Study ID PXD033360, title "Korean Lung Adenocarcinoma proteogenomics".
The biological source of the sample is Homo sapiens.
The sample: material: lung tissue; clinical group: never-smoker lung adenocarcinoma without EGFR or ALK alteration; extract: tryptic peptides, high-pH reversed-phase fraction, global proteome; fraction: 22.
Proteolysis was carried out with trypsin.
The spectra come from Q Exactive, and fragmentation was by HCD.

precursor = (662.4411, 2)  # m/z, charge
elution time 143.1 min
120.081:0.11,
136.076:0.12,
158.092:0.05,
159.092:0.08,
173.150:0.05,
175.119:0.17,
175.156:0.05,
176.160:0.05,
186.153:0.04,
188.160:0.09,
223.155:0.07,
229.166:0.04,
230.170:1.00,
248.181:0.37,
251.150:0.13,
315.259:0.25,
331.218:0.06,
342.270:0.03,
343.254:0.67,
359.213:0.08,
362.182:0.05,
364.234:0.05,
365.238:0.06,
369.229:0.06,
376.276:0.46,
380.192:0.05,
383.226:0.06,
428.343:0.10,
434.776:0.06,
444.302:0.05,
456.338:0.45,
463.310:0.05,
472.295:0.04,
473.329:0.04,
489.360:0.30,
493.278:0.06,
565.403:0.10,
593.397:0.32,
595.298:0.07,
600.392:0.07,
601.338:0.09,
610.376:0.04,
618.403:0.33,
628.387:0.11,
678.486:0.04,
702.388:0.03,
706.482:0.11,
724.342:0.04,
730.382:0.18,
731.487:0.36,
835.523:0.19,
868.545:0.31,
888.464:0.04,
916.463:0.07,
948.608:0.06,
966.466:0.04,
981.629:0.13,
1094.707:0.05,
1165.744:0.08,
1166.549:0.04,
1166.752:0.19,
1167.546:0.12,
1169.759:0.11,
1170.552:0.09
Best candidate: (tmt)-LIHLEIK(tmt)
Reliability: high
Other possibilities: (tmt)-LLHLELK(tmt) - very low
Mass alone cannot separate the I and L versions.
Molecular formula: C57[13C]8H112N12[15N]2O14
Calculated mass: 1322.8692 Da
Share of listed intensity explained: 65%
Cleavages seen: 6 of 6
Observed mass: 1322.868 Da
Marked peaks under the best match:
120.081:0.11 [none],
136.076:0.12 [none],
158.092:0.05 [none],
159.092:0.08 [none],
173.150:0.05 [none],
175.119:0.17 [none],
175.156:0.05 [none],
176.160:0.05 [none],
186.153:0.04 [none],
188.160:0.09 [none],
223.155:0.07 [int. IH-CO],
229.166:0.04 [none],
230.170:1.00 [whole tag],
248.181:0.37 [none],
251.150:0.13 [int. IH],
315.259:0.25 [a1+],
331.218:0.06 [none],
342.270:0.03 [none],
343.254:0.67 [b1+],
359.213:0.08 [none],
362.182:0.05 [int. HLE-H2O],
364.234:0.05 [int. IHL],
365.238:0.06 [none],
369.229:0.06 [none],
376.276:0.46 [y1+],
380.192:0.05 [int. HLE],
383.226:0.06 [none],
428.343:0.10 [a2+],
434.776:0.06 [y5++],
444.302:0.05 [none],
456.338:0.45 [b2+],
463.310:0.05 [none],
472.295:0.04 [none],
473.329:0.04 [none],
489.360:0.30 [y2+],
493.278:0.06 [int. IHLE],
565.403:0.10 [a3+],
593.397:0.32 [b3+],
595.298:0.07 [none],
600.392:0.07 [y3-H2O+],
601.338:0.09 [none],
610.376:0.04 [none],
618.403:0.33 [y3+],
628.387:0.11 [none],
678.486:0.04 [a4+],
702.388:0.03 [none],
706.482:0.11 [b4+],
724.342:0.04 [none],
730.382:0.18 [none],
731.487:0.36 [y4+],
835.523:0.19 [b5+],
868.545:0.31 [y5+],
888.464:0.04 [none],
916.463:0.07 [none],
948.608:0.06 [b6+],
966.466:0.04 [none],
981.629:0.13 [y6+],
1094.707:0.05 [none],
1165.744:0.08 [none],
1166.549:0.04 [none],
1166.752:0.19 [none],
1167.546:0.12 [none],
1169.759:0.11 [none],
1170.552:0.09 [none]